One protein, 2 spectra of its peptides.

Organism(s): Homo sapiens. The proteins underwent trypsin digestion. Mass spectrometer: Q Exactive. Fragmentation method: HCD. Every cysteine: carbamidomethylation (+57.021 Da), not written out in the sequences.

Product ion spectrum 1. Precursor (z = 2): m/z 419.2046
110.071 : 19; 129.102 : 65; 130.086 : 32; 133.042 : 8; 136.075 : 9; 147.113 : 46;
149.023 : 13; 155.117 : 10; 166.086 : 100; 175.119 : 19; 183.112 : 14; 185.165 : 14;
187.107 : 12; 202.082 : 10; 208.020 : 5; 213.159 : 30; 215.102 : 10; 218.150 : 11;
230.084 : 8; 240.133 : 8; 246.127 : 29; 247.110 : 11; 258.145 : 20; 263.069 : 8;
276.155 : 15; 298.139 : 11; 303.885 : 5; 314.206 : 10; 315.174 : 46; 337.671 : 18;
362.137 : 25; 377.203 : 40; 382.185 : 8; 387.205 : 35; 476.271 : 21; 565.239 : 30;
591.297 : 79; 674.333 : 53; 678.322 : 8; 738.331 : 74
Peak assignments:
  129.10 y1-H2O
  130.09 y1-NH3
  147.11 y1
  183.11 b2-CH4SO
  247.11 b2
  258.15 y2-H2O
  276.16 y2
  298.14 b3-CH4SO
  362.14 b3
  377.20 y3
  387.21 precursor-CH4SO^2
  476.27 y4
  591.30 y5
  674.33 y6-CH4SO
  738.33 y6
Peptide matches:
* VM(+15.99)DVTEK: very strong, 99%

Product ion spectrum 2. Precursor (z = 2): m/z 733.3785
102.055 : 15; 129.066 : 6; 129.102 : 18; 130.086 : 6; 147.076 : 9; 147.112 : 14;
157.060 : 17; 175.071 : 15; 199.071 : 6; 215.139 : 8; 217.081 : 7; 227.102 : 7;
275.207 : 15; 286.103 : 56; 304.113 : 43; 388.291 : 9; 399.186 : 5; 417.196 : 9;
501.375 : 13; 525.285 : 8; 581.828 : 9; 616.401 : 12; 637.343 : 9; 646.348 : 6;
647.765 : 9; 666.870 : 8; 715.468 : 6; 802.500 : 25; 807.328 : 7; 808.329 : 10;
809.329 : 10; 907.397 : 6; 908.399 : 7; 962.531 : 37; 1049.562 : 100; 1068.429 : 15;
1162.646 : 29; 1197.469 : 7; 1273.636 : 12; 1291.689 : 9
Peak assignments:
  102.06 immonium E
  129.10 y1-H2O
  130.09 y1-NH3
  147.08 a2
  147.11 y1
  157.06 b2-H2O
  175.07 b2
  199.07 internal-SE-H2O
  217.08 internal-SE
  275.21 y2
  286.10 b3-H2O
  304.11 b3
  388.29 y3
  399.19 b4-H2O
  417.20 b4
  501.38 y4
  525.29 y9^2
  581.83 y10^2
  616.40 y5
  637.34 y11-H2O^2
  646.35 y11^2
  715.47 y6
  802.50 y7
  962.53 y8
  1049.56 y9
  1162.65 y10
  1291.69 y11
Peptide matches:
* SSELSCSVDLLKK: very strong, 99%

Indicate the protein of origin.
Filamin-A-interacting protein 1 (FILIP1, Q7Z7B0).

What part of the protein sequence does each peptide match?
VMDVTEK (540-546), SSELSCSVDLLKK (586-598).

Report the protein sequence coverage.
A total of 20 of 1213 residues (2%).